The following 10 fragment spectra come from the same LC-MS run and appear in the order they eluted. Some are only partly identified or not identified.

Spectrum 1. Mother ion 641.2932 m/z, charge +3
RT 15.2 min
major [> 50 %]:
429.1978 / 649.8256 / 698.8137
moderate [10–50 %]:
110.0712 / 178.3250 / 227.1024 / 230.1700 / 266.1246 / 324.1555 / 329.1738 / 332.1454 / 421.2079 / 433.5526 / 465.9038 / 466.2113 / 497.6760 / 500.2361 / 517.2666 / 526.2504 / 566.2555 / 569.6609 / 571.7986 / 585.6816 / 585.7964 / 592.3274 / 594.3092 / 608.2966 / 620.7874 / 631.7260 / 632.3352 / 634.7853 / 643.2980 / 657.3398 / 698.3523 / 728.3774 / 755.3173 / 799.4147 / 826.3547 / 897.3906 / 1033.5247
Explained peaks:
m/z 332.1454: y3 +PES
m/z 429.1978: y4 +P
m/z 526.2504: y5 +P
m/z 755.3173: b5
m/z 826.3547: b6 +A
m/z 897.3906: b7 +A
m/z 566.2555: b9++ +PH
m/z 634.7853: b10++ +H
m/z 698.8137: b11++ +Q
m/z 657.3398: b5-H3PO4
m/z 728.3774: b6-H3PO4
m/z 799.4147: b7-H3PO4
m/z 1033.5247: b9-H3PO4
m/z 517.2666: b9-H3PO4++
m/z 585.7964: b10-H3PO4++
m/z 649.8256: b11-H3PO4++
m/z 698.3523: b12-H3PO4++
m/z 227.1024: internal PE
m/z 266.1246: internal HQ
m/z 324.1555: internal PPE
m/z 421.2079: internal PPPE
m/z 500.2361: internal PHHQ
m/z 110.0712: Imm-H
m/z 230.1700: intact tag
Ranking:
1. [TMT6plex]-AAS[Phospho]SEAAPHHQPPPES [65%]
2. [TMT6plex]-AASS[Phospho]EAAPHHQPPPES [35%]
Source protein: Striated muscle-specific serine/threonine-protein kinase (Speg, Q62407)
Taxon: Mus musculus
Observed mass: 1920.858 Da

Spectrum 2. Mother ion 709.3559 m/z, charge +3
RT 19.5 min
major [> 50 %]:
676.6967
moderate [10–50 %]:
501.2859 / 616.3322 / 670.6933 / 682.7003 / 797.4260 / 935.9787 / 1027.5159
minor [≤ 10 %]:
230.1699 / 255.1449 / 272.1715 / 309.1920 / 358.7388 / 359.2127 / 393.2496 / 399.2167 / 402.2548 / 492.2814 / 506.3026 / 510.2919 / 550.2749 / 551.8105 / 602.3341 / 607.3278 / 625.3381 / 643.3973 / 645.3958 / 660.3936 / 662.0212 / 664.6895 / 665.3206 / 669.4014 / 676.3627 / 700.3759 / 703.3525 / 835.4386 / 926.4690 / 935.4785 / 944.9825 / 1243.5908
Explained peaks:
m/z 272.1715: y2 +PR
m/z 700.3759: y6
m/z 797.4260: y7 +P
m/z 399.2167: y7++
m/z 926.4690: y8 +Q[Deamidated]
m/z 359.2127: b1 +[TMT6plex]-E
m/z 358.7388: b2++ +K[TMT6plex]
m/z 402.2548: b3++ +S
m/z 510.2919: b5++ +TD
m/z 665.3206: b7++ +T[Phospho]Q[Deamidated]
m/z 255.1449: y2-NH3
m/z 835.4386: y13-H3PO4++
m/z 393.2496: b3-H2O++
m/z 551.8105: b6-H3PO4++
m/z 616.3322: b7-H3PO4++
m/z 676.6967: precursor-H3PO4+++
m/z 703.3525: precursor-H2O+++
m/z 230.1699: intact tag
Ranking:
1. [TMT6plex]-EK[TMT6plex]STDT[Phospho]Q[Deamidated]PAQTQPR [90%]
Modifications: a TMT 6/10/11-plex tag on the N-terminus, a TMT 6/10/11-plex tag on K2, phosphorylation on T6 and deamidation on Q7
Precursor error: +0.0 ppm
Explained intensity: 55%
Bonds covered: 8 of 13
Source protein: Alpha-protein kinase 3 (Alpk3, Q924C5)
Taxon: Mus musculus
Observed mass: 2125.046 Da

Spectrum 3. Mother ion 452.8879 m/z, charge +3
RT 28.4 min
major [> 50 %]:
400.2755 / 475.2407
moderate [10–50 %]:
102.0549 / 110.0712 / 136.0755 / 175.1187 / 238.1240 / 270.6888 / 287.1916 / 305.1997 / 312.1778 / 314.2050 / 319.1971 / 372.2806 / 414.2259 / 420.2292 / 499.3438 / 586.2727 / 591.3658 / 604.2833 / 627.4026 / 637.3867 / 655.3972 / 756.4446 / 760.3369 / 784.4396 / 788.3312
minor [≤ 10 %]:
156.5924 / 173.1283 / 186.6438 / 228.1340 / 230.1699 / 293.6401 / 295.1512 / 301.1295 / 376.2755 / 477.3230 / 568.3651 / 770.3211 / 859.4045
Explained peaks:
m/z 175.1187: y1 +R
m/z 312.1778: y2 +H
m/z 156.5924: y2++
m/z 475.2407: y3 +Y
m/z 238.1240: y3++
m/z 604.2833: y4 +E
m/z 287.1916: b1 +[TMT6plex]-G
m/z 400.2755: b2 +I
m/z 499.3438: b3 +V
m/z 295.1512: y2-NH3
m/z 586.2727: y4-H2O
m/z 293.6401: y4-H2O++
m/z 760.3369: y6-H3PO4
m/z 859.4045: y7-H3PO4
m/z 568.3651: b4-H2O
m/z 655.3972: b5-H3PO4
m/z 784.4396: b6-H3PO4
m/z 372.2806: a2
m/z 420.2292: precursor-H3PO4+++
m/z 301.1295: internal YH
m/z 102.0549: Imm-E
m/z 110.0712: Imm-H
m/z 136.0755: Imm-Y
m/z 230.1699: intact tag
Ranking:
1. [TMT6plex]-GIVSS[Phospho]EYHR [65%]
2. [TMT6plex]-GIVS[Phospho]SEYHR [35%]
Source protein: Histidine rich calcium binding protein (Hrc, G5E8J6)
Taxon: Mus musculus
Observed mass: 1355.642 Da

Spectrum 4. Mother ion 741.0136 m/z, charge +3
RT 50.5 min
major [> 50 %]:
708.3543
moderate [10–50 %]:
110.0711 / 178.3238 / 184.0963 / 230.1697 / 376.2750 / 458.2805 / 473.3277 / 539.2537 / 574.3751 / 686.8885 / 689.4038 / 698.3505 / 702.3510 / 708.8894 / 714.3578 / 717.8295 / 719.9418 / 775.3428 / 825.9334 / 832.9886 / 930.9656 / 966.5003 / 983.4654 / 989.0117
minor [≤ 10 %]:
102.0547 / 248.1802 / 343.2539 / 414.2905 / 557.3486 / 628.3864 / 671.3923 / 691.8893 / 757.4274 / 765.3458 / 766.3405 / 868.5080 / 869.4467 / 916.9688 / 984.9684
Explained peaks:
m/z 376.2750: y1 +K[TMT6plex]
m/z 473.3277: y2 +P
m/z 574.3751: y3 +T
m/z 689.4038: y4 +D
m/z 765.3458: b5
m/z 557.3486: y3-NH3
m/z 671.3923: y4-H2O
m/z 539.2537: b8-H3PO4++
m/z 717.8295: b11-H3PO4++
m/z 775.3428: b12-H3PO4++
m/z 708.3543: precursor-H3PO4+++
m/z 102.0547: Imm-E
m/z 230.1697: intact tag
Ranking:
1. [TMT6plex]-C[Methylthio]TLGDRS[Phospho]SLEN[Deamidated]DTPK[TMT6plex] [90%]
Modifications: a TMT 6/10/11-plex tag on the N-terminus, methylthio (MMTS) blocking on C1, phosphorylation on S7, deamidation on N11 and a TMT 6/10/11-plex tag on K15
Precursor error: -0.9 ppm
Explained intensity: 45%
Bonds covered: 5 of 14
Source protein: Raftlin (Rftn1, Q6A0D4)
Taxon: Mus musculus
Observed mass: 2220.019 Da

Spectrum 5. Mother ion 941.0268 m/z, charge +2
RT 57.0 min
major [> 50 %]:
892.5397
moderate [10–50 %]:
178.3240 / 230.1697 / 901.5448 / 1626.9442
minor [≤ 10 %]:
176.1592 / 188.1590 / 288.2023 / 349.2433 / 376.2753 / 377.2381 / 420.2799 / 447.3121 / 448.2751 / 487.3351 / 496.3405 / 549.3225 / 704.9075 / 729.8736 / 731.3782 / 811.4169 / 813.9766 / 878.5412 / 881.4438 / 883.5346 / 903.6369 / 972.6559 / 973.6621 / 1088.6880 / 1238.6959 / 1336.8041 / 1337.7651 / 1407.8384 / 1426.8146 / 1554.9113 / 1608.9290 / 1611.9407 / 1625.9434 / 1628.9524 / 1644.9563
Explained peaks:
m/z 376.2753: y1 +K[TMT6plex]
m/z 447.3121: y2 +A
m/z 903.6369: y4 +K[TMT6plex]V
m/z 377.2381: b1 +[TMT6plex]-F
m/z 448.2751: b2 +A
m/z 549.3225: b3 +T
m/z 811.4169: b5 +FD
m/z 972.6559: y5-H3PO4
m/z 349.2433: a1
m/z 420.2799: a2
m/z 230.1697: intact tag
m/z 973.6621: y5-H3PO4 isotope
Ranking:
1. [TMT6plex]-FATFDS[Phospho]K[TMT6plex]VAK[TMT6plex] [90%]
Modifications: a TMT 6/10/11-plex tag on the N-terminus, phosphorylation on S6, a TMT 6/10/11-plex tag on K7 and a TMT 6/10/11-plex tag on K10
Precursor error: -1.4 ppm
Explained intensity: 23%
Bonds covered: 7 of 9
Source protein: Calsequestrin-1 (Casq1, O09165)
Taxon: Mus musculus
Observed mass: 1880.039 Da

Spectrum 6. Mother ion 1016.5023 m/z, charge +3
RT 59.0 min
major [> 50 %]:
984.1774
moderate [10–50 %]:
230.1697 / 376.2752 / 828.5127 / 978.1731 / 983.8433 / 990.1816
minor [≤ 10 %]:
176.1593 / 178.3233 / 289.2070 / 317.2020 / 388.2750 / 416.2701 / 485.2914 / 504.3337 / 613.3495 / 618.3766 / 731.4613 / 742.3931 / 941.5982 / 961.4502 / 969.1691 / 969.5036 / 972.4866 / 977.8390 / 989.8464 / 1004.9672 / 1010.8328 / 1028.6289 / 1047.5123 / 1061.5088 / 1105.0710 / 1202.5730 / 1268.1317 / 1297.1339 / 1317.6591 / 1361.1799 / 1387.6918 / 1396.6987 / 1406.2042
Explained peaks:
m/z 376.2752: y1 +K[TMT6plex]
m/z 504.3337: y2 +Q
m/z 618.3766: y3 +N
m/z 731.4613: y4 +L
m/z 828.5127: y5 +P
m/z 941.5982: y6 +L
m/z 1028.6289: y7 +S
m/z 317.2020: b1 +[TMT6plex]-S
m/z 416.2701: b2 +V
m/z 485.2914: b3-H2O
m/z 613.3495: b4-H2O
m/z 742.3931: b5-H2O
m/z 972.4866: b7-H2O
m/z 1202.5730: b9-H3PO4
m/z 961.4502: b15-H3PO4++
m/z 1004.9672: b16-H3PO4++
m/z 1061.5088: b17-H3PO4++
m/z 289.2070: a1
m/z 388.2750: a2
m/z 983.8433: precursor-H3PO4+++
m/z 1010.8328: precursor-NH3+++
m/z 230.1697: intact tag
Ranking:
1. [TMT6plex]-SVSQETET[Phospho]ERETGFQ[Deamidated]SLPLNQK[TMT6plex] [50%]
2. [TMT6plex]-SVS[Phospho]QETETERETGFQSLPLNQK[TMT6plex] picked at isotope +1 [40%]
Source protein: Cardiac-enriched FHL2-interacting protein (CEFIP, D3Z1D3)
Taxon: Mus musculus
Observed mass: 3046.485 Da

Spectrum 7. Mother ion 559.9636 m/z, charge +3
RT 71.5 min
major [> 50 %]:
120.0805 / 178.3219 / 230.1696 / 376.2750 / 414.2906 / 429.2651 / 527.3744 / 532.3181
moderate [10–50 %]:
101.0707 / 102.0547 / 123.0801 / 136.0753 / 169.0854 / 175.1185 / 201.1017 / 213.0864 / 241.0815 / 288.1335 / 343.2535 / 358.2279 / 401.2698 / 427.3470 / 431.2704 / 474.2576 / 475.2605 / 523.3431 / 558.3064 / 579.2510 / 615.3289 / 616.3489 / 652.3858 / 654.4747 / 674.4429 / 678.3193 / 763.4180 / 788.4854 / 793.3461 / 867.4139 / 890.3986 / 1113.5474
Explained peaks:
m/z 175.1185: y1 +R
m/z 579.2510: y4 +SW[Oxidation]D
m/z 678.3193: y5 +V
m/z 793.3461: y6 +D
m/z 890.3986: y7 +P
m/z 343.2535: b1 +[TMT6plex]-L
m/z 414.2906: b2 +A
m/z 527.3744: b3 +L
m/z 674.4429: b4 +F
m/z 788.4854: b5 +N
m/z 120.0805: Imm-F
m/z 230.1696: intact tag
Ranking:
1. [TMT6plex]-LALFNPDVSW[Oxidation]DR [70%]
Observed mass: 1676.869 Da

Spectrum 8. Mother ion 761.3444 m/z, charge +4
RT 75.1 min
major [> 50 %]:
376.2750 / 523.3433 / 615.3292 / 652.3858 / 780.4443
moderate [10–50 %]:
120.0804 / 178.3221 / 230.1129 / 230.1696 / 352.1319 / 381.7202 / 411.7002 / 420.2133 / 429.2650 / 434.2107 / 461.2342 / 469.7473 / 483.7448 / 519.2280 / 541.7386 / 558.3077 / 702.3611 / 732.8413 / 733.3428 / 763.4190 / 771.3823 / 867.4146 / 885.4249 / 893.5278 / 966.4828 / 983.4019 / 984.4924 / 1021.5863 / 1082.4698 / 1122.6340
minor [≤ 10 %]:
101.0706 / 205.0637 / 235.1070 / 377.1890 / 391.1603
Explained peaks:
m/z 376.2750: y1 +K[TMT6plex]
m/z 523.3433: y2 +F
m/z 652.3858: y3 +E
m/z 780.4443: y4 +Q
m/z 893.5278: y5 +I
m/z 1021.5863: y6 +Q
m/z 1122.6340: y7 +T
m/z 763.4190: y4-NH3
m/z 381.7202: y4-H2O++
m/z 230.1129: internal QT
m/z 235.1070: internal FS
m/z 101.0706: Imm-Q
m/z 120.0804: Imm-F
m/z 230.1696: intact tag
Ranking:
1. [TMT6plex]-IEGGS[Phospho]S[Phospho]N[Deamidated]VFSM[Oxidation]FEQTQIQEFK[TMT6plex] picked at isotope +1 [50%]
2. [TMT6plex]-IEGGS[Phospho]S[Phospho]NVFSM[Oxidation]FEQTQIQEFK[TMT6plex] picked at isotope +2 [15%]
3. [TMT6plex]-IEGGS[Phospho]S[Phospho]NVFSM[Oxidation]FEQ[Deamidated]TQIQEFK[TMT6plex] picked at isotope +1 [10%]
4. [TMT6plex]-IEGGSS[Phospho]NVFS[Phospho]M[Oxidation]FEQTQIQEFK[TMT6plex] picked at isotope +2 [5%]
Observed mass: 3041.348 Da (M+1 peak)

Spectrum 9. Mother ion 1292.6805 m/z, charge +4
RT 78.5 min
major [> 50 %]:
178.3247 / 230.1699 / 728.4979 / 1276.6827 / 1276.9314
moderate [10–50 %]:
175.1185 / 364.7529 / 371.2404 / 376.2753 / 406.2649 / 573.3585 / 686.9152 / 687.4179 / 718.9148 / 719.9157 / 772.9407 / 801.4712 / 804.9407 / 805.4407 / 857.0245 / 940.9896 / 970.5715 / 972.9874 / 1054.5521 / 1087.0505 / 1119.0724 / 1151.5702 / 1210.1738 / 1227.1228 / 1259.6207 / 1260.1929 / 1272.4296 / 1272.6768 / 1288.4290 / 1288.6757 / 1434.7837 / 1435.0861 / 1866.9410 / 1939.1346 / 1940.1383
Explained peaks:
m/z 175.1185: y1 +R
m/z 371.2404: y3 +PV
m/z 728.4979: y4 +K[TMT6plex]
m/z 364.7529: y4++
m/z 857.0245: y11++
m/z 1939.1346: y13 +PE
m/z 1260.1929: y19++
m/z 718.9148: b8++
m/z 804.9407: b10++ +GD
m/z 573.3585: b3-CH4SO
m/z 801.4712: b5-CH4SO
m/z 230.1699: intact tag
m/z 805.4407: b10++ isotope
m/z 1940.1383: y13 isotope
Ranking:
1. [TMT6plex]-M[Oxidation]FIIDK[TMT6plex]VDGDVC[Methylthio]SLNEFSITGSTYAPEGEVLK[TMT6plex]NDK[TMT6plex]PVR picked at isotope +2 [50%]
2. [TMT6plex]-M[Oxidation]FIIDK[TMT6plex]VDGDVC[Methylthio]SLN[Deamidated]EFSITGSTYAPEGEVLK[TMT6plex]NDK[TMT6plex]PVR picked at isotope +1 [10%]
Observed mass: 5166.693 Da (M+2 peak)

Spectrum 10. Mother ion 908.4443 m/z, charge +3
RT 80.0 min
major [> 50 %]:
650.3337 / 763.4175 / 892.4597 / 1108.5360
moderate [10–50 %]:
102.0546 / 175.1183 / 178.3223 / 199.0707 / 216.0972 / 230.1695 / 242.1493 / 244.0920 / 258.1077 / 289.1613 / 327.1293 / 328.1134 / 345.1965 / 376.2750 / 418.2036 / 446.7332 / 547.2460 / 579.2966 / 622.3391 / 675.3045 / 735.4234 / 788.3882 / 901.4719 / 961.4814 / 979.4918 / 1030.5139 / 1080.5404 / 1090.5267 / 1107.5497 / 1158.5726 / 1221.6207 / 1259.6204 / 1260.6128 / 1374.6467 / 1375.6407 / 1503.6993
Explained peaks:
m/z 175.1183: y1 +R
m/z 289.1613: y2 +N
m/z 418.2036: y3 +E
m/z 547.2460: y4 +E
m/z 675.3045: y5 +Q
m/z 788.3882: y6 +L
m/z 901.4719: y7 +L
m/z 1030.5139: y8 +E
m/z 1158.5726: y9 +Q
m/z 1259.6204: y10 +T
m/z 1374.6467: y11 +D
m/z 345.1965: b1 +[TMT6plex]-D
m/z 579.2966: b3 +FS
m/z 650.3337: b4 +A
m/z 763.4175: b5 +L
m/z 892.4597: b6 +E
m/z 979.4918: b7 +S
m/z 1108.5360: b8 +Q[Deamidated]
m/z 1221.6207: b9 +L
m/z 961.4814: b7-H2O
m/z 1090.5267: b8-H2O
m/z 622.3391: a4
m/z 735.4234: a5
m/z 1080.5404: a8
m/z 216.0972: internal QD-CO
m/z 242.1493: internal LQ
m/z 244.0920: internal QD
m/z 258.1077: internal QE
m/z 102.0546: Imm-E
m/z 230.1695: intact tag
m/z 1260.6128: y10 isotope
m/z 1375.6407: y11 isotope
Ranking:
1. [TMT6plex]-DFSALESQ[Deamidated]LQDTQELLQEENR [80%]
2. [TMT6plex]-DFSALESQLQ[Deamidated]DTQELLQEENR [10%]
Source protein: Myosin-9 (Myh9, Q8VDD5)
Taxon: Mus musculus
Observed mass: 2722.311 Da

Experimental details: The sample was sourced from Mus musculus. Tissue proteins extracted, trypsin digested, TMT 10-plex labeled and pooled; acetyl-lysine immunoaffinity enrichment, then TiO2 phosphopeptide enrichment of flow-through; 2D nanoLC-MS/MS on Dionex UltiMate 3000 with Orbitrap Fusion Lumos, MS2 quantification. Sample details: strain: C57BL/6J; material: quadriceps muscle; extract: TiO2 phosphopeptide enrichment (acetyl-lysine flow-through); sex: female; mixed groups: young, aged, aged + Corylin, pooled reference. Digestion of the proteins employed trypsin. Note that the instrument was Orbitrap Fusion Lumos.